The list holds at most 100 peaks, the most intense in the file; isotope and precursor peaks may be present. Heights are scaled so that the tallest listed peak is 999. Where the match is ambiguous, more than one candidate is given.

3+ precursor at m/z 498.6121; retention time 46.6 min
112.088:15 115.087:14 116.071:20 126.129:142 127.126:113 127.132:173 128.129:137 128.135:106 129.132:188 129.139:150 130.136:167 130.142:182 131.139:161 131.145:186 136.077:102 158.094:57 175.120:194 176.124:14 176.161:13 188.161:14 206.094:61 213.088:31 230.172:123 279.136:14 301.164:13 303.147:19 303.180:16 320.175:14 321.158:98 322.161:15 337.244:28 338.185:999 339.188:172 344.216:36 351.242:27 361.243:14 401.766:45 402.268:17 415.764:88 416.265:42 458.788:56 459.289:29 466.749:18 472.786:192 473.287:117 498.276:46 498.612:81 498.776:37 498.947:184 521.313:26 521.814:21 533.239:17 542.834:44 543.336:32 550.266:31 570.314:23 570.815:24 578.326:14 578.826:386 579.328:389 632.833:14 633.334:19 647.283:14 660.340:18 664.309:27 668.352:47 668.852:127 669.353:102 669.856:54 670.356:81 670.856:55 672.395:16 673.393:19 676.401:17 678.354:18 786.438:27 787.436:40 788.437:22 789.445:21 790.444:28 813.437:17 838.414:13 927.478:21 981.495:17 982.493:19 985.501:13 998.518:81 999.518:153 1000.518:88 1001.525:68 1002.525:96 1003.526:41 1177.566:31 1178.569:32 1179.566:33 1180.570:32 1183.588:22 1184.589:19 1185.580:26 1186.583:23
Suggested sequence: (tmt)-NK(tmt)ENPDYR (confidence 99%)
Calculated mass: 1492.8040 Da
Matched intensity: 69%
Bond coverage: 7 of 7
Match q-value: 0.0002
Source protein: Aspartyl/glutamyl-tRNA(Asn/Gln) amidotransferase subunit B (gatB, B8FXM2)
Location: 267-274
Species: Desulfitobacterium hafniense
Neutral mass: 1492.814 Da
Order taken from the database: none
Peak labels:
175.120: y1
338.185: y2
550.266: y4
664.309: y5
344.216: b1
351.242: b2^2+
415.764: b3^2+
472.786: b4^2+
521.313: b5^2+
578.826: b6^2+
158.094: y1-NH3
320.175: y2-H2O
321.158: y2-NH3
533.239: y4-NH3
647.283: y5-NH3
570.314: b6-NH3^2+
498.612: parent^3+
213.088: int PD
112.088: R-NH3 immonium
136.077: Y immonium
230.172: intact tag
126.129: reporter
127.126: reporter
127.132: reporter
128.129: reporter
128.135: reporter
129.132: reporter
129.139: reporter
130.136: reporter
130.142: reporter
131.139: reporter
131.145: reporter
176.124: y1 M+1
322.161: y2-NH3 M+1
339.188: y2 M+1
416.265: b3^2+ M+1
473.287: b4^2+ M+1
521.814: b5^2+ M+1
570.815: b6-NH3^2+ M+1
579.328: b6^2+ M+1

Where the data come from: Species of origin: Desulfitobacterium hafniense DCB-2. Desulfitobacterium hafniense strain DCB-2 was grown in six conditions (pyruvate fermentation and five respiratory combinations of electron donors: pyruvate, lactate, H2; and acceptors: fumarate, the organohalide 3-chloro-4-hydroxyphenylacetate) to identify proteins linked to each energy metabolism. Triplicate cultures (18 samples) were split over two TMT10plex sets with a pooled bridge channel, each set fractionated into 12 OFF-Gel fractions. Peptides were generated by digestion with trypsin. Spectra were acquired by HCD fragmentation; the instrument was Orbitrap Fusion Lumos.